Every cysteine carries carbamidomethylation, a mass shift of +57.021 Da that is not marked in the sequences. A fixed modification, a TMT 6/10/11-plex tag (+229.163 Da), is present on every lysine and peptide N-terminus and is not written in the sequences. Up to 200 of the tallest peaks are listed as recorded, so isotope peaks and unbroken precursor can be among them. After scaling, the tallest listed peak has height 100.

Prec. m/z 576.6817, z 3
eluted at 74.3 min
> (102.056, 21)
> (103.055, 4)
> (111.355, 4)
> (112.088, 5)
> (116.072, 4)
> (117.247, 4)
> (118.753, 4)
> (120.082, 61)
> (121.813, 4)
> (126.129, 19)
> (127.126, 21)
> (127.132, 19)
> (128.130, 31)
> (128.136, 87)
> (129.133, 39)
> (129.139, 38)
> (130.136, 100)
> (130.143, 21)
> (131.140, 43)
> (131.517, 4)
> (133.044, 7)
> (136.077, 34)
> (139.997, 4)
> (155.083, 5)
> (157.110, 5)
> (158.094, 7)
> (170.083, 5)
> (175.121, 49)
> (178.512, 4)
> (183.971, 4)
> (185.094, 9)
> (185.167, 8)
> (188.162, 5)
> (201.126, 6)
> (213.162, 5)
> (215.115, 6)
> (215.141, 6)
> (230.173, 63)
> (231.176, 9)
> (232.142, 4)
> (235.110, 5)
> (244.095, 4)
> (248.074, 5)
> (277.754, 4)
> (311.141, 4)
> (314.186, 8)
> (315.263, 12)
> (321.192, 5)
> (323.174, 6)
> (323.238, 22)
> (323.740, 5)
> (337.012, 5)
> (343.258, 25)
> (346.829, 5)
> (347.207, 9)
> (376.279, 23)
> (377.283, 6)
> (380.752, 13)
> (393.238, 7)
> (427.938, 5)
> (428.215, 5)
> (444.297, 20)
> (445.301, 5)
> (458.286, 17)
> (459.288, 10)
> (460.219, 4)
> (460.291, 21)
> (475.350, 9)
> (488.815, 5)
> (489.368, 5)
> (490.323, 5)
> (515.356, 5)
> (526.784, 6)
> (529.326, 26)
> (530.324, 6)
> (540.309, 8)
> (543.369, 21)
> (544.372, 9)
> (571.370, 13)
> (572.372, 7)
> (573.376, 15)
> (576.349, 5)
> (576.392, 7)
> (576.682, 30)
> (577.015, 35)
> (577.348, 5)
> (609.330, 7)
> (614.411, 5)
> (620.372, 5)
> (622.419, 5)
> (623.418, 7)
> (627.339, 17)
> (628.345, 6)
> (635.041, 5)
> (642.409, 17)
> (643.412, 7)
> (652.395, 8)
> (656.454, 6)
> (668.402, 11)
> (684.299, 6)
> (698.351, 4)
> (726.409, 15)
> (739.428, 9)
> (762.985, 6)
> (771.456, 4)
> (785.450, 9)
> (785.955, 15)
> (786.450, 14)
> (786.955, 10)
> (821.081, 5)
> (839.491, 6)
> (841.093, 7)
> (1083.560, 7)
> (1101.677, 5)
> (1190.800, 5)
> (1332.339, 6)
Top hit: YFSVIEDLKR (prob. 0.99)
Modified residues: only the fixed ones | Molecular formula: C75[13C]8H132N16[15N]2O21 | Precursor error: +12.1 ppm | Intensity explained: 58% | Cleavages seen: 8 of 9 | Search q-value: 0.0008 | Measured neutral mass: 1727.023 Da | Order not fixed by the main ion series: L8-K9
Matched peaks: Imm-E (102.06), Imm-R-NH3 (112.09), Imm-F (120.08), tag reporter (126.13), tag reporter (127.13), tag reporter (127.13), tag reporter (128.13), tag reporter (128.14), tag reporter (129.13), tag reporter (129.14), tag reporter (130.14), tag reporter (130.14), tag reporter (131.14), Imm-Y (136.08), y1-H2O (157.11), y1-NH3 (158.09), y1 (175.12), whole tag (230.17), whole tag isotope (231.18), y3^2 (323.24), y3^2 isotope (323.74), y4^2 (380.75), b1 (393.24), y2-NH3 (515.36), b2 (540.31), prec^3 (576.68), prec^3 isotope (577.02), prec^3 2nd isotope (577.35), b3-H2O (609.33), b3 (627.34), b3 isotope (628.35), y9^2 (668.40), b4 (726.41), b5 (839.49), b7 (1083.56)

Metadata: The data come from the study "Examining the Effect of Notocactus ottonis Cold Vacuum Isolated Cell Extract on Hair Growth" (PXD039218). Recorded for this sample: organism: Mus musculus; material: skin; treatment: vehicle (propylene glycol, ethanol, water); time: 1 week; fraction: 4. Proteolysis: trypsin. Instrument = Q Exactive; fragmentation = HCD.